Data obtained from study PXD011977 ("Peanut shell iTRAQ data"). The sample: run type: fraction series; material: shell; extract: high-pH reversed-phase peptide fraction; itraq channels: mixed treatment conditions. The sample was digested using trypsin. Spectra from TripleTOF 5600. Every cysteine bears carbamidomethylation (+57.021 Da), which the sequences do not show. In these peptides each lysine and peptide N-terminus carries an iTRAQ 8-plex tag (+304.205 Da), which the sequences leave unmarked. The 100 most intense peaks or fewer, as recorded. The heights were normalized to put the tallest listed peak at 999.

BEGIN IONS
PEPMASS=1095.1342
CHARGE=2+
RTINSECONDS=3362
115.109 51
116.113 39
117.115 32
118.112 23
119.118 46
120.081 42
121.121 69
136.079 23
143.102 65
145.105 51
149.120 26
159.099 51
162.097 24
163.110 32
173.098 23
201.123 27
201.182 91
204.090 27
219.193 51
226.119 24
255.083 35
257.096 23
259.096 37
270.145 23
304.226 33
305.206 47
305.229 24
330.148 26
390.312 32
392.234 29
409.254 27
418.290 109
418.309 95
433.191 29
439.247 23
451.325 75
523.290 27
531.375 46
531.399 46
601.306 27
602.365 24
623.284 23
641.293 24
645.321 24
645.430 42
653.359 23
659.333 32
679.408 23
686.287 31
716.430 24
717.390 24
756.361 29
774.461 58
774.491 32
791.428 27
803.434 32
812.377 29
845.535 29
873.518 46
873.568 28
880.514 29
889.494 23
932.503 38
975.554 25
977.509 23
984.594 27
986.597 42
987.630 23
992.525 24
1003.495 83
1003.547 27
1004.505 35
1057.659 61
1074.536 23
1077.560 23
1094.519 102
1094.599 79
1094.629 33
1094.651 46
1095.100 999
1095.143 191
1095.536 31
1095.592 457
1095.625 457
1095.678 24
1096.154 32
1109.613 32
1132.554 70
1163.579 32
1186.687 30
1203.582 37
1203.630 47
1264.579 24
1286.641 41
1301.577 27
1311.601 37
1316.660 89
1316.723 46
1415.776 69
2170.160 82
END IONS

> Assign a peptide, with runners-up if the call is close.
#1 LINEVLAEAESGGSGIVAR - 0.99

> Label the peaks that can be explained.
115.109 -> reporter, 116.113 -> reporter, 117.115 -> reporter, 118.112 -> reporter, 119.118 -> reporter, 121.121 -> reporter, 418.290 -> b1, 531.375 -> b2, 602.365 -> y6, 645.430 -> b3, 774.461 -> b4, 803.434 -> y9, 845.535 -> a5, 873.518 -> b5, 986.597 -> b6, 1003.495 -> y11, 1004.505 -> y11 isotope, 1057.659 -> b7, 1095.100 -> prec^2, 1132.554 -> y12, 1186.687 -> b8, 1203.582 -> y13, 1316.660 -> y14, 1415.776 -> y15

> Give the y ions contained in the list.
y6, y9, y11, y12, y13, y14 and y15.

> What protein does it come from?
K Homology domain-containing protein (Ahy_B06g085850, A0A444YVT5), residues 191 to 209 (shared; other genes: 1).

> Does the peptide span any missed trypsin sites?
Count: 0.